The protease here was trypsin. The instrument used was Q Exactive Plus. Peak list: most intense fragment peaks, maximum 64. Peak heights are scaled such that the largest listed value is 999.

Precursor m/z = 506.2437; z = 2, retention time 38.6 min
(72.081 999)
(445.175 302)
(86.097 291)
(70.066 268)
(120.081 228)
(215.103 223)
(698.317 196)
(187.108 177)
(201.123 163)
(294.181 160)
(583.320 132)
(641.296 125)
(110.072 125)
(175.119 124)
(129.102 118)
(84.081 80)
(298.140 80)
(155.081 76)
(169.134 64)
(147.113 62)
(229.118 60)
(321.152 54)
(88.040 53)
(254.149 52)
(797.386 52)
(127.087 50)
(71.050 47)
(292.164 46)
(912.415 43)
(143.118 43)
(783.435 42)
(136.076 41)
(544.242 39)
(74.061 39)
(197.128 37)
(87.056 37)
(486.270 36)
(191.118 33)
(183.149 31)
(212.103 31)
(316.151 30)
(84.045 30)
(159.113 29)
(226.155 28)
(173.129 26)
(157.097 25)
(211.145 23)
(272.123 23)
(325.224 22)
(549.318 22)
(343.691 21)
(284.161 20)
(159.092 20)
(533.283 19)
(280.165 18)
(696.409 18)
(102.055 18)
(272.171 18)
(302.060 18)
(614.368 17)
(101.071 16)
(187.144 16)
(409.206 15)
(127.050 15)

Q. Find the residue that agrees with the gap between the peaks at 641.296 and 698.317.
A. The interval measures 57.021 and matches glycine (G), residue mass 57.021.

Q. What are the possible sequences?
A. VDVGPVC[+47.9847]FK (fairly confident, 90%)

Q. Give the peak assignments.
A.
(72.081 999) immonium V
(445.175 302) y3
(86.097 291) none
(70.066 268) immonium P
(120.081 228) immonium F
(215.103 223) b2
(698.317 196) y6
(187.108 177) a2
(201.123 163) none
(294.181 160) y2
(583.320 132) none
(641.296 125) y5
(110.072 125) none
(175.119 124) none
(129.102 118) y1-H2O
(84.081 80) immonium K-NH3
(298.140 80) none
(155.081 76) int GP
(169.134 64) int PV-CO
(147.113 62) y1
(229.118 60) none
(321.152 54) y5^2+
(88.040 53) immonium D
(254.149 52) int VGP
(797.386 52) y7
(127.087 50) int GP-CO
(71.050 47) none
(292.164 46) none
(912.415 43) y8
(143.118 43) none
(783.435 42) none
(136.076 41) none
(544.242 39) y4
(74.061 39) none
(197.128 37) int PV
(87.056 37) none
(486.270 36) none
(191.118 33) none
(183.149 31) none
(212.103 31) none
(316.151 30) none
(84.045 30) none
(159.113 29) none
(226.155 28) none
(173.129 26) none
(157.097 25) int VG
(211.145 23) none
(272.123 23) int DVG
(325.224 22) none
(549.318 22) none
(343.691 21) none
(284.161 20) none
(159.092 20) none
(533.283 19) none
(280.165 18) none
(696.409 18) none
(102.055 18) none
(272.171 18) none
(302.060 18) none
(614.368 17) none
(101.071 16) none
(187.144 16) none
(409.206 15) none
(127.050 15) none

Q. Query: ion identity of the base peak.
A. m/z 72.081 is assigned as immonium V, that is, the immonium ion of valine.

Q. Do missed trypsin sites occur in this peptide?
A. There are none.